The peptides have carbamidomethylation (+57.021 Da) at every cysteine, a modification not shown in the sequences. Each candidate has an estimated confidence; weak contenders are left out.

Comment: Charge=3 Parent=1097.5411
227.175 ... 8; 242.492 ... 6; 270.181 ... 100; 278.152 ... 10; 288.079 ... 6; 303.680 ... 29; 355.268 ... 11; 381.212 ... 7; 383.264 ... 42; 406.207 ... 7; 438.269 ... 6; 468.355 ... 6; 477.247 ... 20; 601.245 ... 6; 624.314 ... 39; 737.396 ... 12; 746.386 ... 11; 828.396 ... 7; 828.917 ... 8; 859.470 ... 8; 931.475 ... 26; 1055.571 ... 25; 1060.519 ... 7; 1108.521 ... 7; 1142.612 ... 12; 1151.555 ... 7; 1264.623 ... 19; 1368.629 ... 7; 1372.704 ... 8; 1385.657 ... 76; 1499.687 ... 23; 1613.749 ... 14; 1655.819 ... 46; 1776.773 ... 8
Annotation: 1655.819 = y15, 1055.571 = y9, 1142.612 = y10, 746.386 = y6, 859.470 = y7, 1372.704 = y12, 381.212 = y3, 1060.519 = y19-H2O 2+
Potential peptides:
1. SKGYLEFDNVTFAYPGETESPVLHDISFK | fairly high
Chemical formula: C152H220N34O48
Precursor mass error: +5.9 ppm
Backbone bonds with an ion: 7 of 28
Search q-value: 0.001
Protein match: ABC transporter ATP-binding protein (IGS65_003645, A0AAX1K576)
Location: 328-356
Species: Streptococcus mutans
Observed mass: 3289.601 Da
Order not shown by the fragments: S1-Y14, P15-E17, T18-E19, P21-V22, H24-I26, S27-K29

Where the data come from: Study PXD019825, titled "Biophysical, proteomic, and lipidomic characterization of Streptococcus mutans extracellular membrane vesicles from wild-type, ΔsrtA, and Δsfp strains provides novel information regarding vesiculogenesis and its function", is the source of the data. Sample from Streptococcus mutans serotype C. Sample conditions: material: cytoplasmic membrane; medium: Terleckyj defined medium; genotype: wild type. Enzymatic digestion was performed using trypsin. MS/MS acquired on Q Exactive HF.